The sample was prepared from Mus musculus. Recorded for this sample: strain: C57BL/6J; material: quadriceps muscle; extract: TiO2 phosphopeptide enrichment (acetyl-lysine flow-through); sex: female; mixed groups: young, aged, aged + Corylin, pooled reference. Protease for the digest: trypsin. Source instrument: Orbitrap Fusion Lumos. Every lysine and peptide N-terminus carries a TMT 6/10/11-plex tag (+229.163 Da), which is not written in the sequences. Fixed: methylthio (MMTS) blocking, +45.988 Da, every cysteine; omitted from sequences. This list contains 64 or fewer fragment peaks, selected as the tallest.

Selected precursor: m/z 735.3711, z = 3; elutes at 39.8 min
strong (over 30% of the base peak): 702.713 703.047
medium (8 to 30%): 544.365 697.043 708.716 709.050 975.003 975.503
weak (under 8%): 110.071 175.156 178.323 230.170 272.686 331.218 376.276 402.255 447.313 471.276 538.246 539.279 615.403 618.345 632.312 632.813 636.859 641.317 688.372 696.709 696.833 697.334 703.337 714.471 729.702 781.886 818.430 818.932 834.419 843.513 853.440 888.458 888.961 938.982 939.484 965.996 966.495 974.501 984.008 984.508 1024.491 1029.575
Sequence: TAS(ph)FSESRADEVAPAK, fairly high
Formula: C86[13C]8H153N22[15N]2O34P | Error: -0.6 ppm | Explained intensity: 34% | Backbone bonds with an ion: 11 of 15 | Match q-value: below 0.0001 | Protein match: ATP-citrate synthase (Acly, Q91V92) | Species: Mus musculus | Precursor neutral mass: 2203.091 Da
Interpreted peaks: 376.28 = y1+; 447.31 = y2+; 544.37 = y3+; 272.69 = y3++; 615.40 = y4+; 714.47 = y5+; 843.51 = y6+; 1029.58 = y8+; 636.86 = y10++; 818.43 = y13++; 331.22 = b1+; 402.26 = b2+; 888.46 = y15-H3PO4++; 471.28 = b3-H3PO4+; 618.35 = b4-H3PO4+; 834.42 = b6-H3PO4+; 539.28 = b8-H3PO4++; 632.31 = b10-H3PO4++; 696.83 = b11-H3PO4++; 781.89 = b13-H3PO4++; 702.71 = precursor-H3PO4+++; 729.70 = precursor-NH3+++; 230.17 = cleaved tag; 632.81 = b10-H3PO4++ isotope